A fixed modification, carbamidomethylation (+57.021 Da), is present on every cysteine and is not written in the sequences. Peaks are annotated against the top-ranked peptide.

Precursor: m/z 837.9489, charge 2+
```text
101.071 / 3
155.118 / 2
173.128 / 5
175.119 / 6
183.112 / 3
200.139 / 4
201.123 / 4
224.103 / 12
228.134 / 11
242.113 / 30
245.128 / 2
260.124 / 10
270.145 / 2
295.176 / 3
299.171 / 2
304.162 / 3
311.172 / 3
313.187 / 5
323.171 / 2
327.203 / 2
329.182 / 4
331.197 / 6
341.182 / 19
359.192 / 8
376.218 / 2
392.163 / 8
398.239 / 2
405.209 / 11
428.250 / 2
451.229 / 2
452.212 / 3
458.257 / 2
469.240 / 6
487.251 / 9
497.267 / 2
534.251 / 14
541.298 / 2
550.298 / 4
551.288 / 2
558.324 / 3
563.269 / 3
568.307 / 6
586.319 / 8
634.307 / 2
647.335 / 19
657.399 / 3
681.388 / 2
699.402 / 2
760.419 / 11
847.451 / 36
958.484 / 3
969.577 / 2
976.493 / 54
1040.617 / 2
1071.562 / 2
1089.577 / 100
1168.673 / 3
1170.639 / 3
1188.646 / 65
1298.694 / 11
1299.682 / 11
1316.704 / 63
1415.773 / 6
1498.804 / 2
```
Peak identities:
y1	175.119
y2	304.162
y3	405.209
y4	534.251
y5	647.335
y6	760.419
y7	847.451
y8	976.493
y9	1089.577
y10	1188.646
y11	1316.704
y12	1415.773
b3	260.124
b4	359.192
b5	487.251
b6	586.319
b7	699.402
y8-H2O	958.484
y9-H2O	1071.562
y10-H2O	1170.639
y11-H2O	1298.694
y11-NH3	1299.682
y13-H2O	1498.804
b3-H2O	242.113
b4-H2O	341.182
b5-H2O	469.240
b6-H2O	568.307
b7-H2O	681.388
a4	331.197
a6	558.324
TV-CO internal	173.128
TV-H2O internal	183.112
VQ-CO internal	200.139
TV internal	201.123
VQ internal	228.134
TVQ-H2O internal	311.172
VQV internal	327.203
TVQ internal	329.182
TVQV internal	428.250
imm. Q	101.071
Proposed sequence: ASTVQVLESLLETER
Confidence in the match: 0.99
Also possible: none
Formula: C71H123N19O27
Calculated mass: 1673.8836 Da
Mass error: -0.2 ppm
Matched intensity: 89%
Cleavages seen: 12 of 14
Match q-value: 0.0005
Measured neutral mass: 1673.883 Da

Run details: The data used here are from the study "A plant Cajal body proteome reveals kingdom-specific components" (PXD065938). This one is from Nicotiana benthamiana. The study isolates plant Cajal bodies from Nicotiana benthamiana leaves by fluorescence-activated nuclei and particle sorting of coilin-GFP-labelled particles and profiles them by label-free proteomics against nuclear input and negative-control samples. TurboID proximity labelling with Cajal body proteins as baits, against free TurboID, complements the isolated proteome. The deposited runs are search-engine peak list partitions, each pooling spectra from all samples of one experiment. Sample conditions: material: leaf nuclear fractions and isolated Cajal bodies; extract: fluorescence-activated sorted nuclei and particles, crosslink reversed; method: label-free, Orbitrap Exploris 480, top20 HCD; pooled peak list. Enzyme: trypsin. The software merged each recognised isotope cluster into one peak at charge 1.